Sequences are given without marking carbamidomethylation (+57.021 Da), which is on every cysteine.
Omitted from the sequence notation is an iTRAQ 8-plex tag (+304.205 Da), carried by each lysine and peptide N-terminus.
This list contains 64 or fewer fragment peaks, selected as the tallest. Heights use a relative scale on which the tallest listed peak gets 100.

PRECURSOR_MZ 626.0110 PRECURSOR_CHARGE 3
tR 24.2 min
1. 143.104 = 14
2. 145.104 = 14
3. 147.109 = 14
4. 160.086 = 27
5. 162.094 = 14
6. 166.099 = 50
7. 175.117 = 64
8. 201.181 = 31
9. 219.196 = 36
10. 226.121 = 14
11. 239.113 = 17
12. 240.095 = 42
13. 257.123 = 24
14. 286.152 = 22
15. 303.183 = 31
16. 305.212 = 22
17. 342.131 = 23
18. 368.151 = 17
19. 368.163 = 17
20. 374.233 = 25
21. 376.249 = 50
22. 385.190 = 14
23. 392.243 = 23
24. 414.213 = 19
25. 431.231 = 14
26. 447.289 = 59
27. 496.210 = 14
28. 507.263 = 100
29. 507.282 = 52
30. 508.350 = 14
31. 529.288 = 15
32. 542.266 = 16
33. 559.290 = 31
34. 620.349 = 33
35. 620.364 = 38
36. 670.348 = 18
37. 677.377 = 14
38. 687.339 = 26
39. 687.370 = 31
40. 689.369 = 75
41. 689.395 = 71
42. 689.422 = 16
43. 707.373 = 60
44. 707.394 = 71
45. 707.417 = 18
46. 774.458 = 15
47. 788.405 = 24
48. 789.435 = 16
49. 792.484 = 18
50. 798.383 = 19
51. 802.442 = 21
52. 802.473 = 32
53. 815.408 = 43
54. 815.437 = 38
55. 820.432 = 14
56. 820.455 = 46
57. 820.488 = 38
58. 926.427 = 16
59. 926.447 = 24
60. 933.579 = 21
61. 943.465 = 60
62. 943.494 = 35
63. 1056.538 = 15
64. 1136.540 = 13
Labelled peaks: 175.117: y1 +R, 303.183: y2 +Q, 431.231: y3 +Q, 559.290: y4 +Q, 687.339: y5 +Q, 815.408: y6 +Q, 943.465: y7 +Q, 1056.538: y8 +I, 392.243: b1 +S, 507.263: b2 +D, 620.349: b3 +L, 707.394: b4 +S, 820.488: b5 +L, 286.152: y2-17, 414.213: y3-17, 542.266: y4-17, 798.383: y6-17, 926.447: y7-17, 689.369: b4-18, 802.473: b5-18, 305.212: intact tag
What it could be:
  SDLSLIQQQQQQR, near certain
Mods: only the fixed ones; Chemical formula: C71[13C]7H134N25[15N]O27; Error: -0.3 ppm; Intensity explained: 41%; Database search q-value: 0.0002; From protein: Family with sequence similarity 171 member B (KIAA1549L, A0ABI7YFB2); Residues: 100-112; Protein's organism: Felis catus; Precursor neutral mass: 1875.011 Da

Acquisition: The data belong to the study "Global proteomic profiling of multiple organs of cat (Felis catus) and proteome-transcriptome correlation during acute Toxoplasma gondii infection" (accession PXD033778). This sample is of Felis catus origin. Recorded for this sample: time: 7 days post-infection. The protein sample was treated with trypsin for digestion. Data were collected on TripleTOF 5600.